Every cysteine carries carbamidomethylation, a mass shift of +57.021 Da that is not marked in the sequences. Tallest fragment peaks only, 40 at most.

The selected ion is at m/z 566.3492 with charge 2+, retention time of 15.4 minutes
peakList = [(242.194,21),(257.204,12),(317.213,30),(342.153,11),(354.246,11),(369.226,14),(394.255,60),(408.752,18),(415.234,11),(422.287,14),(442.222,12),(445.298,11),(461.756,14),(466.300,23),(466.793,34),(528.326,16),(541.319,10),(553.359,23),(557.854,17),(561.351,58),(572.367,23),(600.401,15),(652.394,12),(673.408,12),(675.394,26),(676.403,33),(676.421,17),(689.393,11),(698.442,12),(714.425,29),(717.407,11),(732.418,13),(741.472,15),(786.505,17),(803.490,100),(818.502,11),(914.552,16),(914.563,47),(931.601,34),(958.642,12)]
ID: SLKKNPFVAK (99%)
Molecular formula: C53H90N14O13
Calculated mass: 1130.6812 Da
Precursor mass error: +2.4 ppm
Matched intensity: 33%
Bonds covered: 5 of 9
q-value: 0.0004
Source protein: Small ribosomal subunit protein uS19c (rps19, P56808)
Organism: Arabidopsis thaliana
Fragment ions: 561.351 y5, 675.394 y6, 803.490 y7, 931.601 y8, 466.300 y8 2+, 914.552 b8, 553.359 b5-H2O, 557.854 prec-NH3 2+

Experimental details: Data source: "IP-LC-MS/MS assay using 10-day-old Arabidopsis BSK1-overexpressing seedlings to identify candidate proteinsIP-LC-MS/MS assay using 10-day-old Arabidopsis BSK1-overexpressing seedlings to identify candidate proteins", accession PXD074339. The sample comes from Arabidopsis thaliana. Conditions of this sample: material: seedlings; time: 10 days; extract: anti-GFP immunoprecipitation. The protein sample was treated with trypsin for digestion. Spectra were acquired by CID fragmentation; the instrument was timsTOF Pro.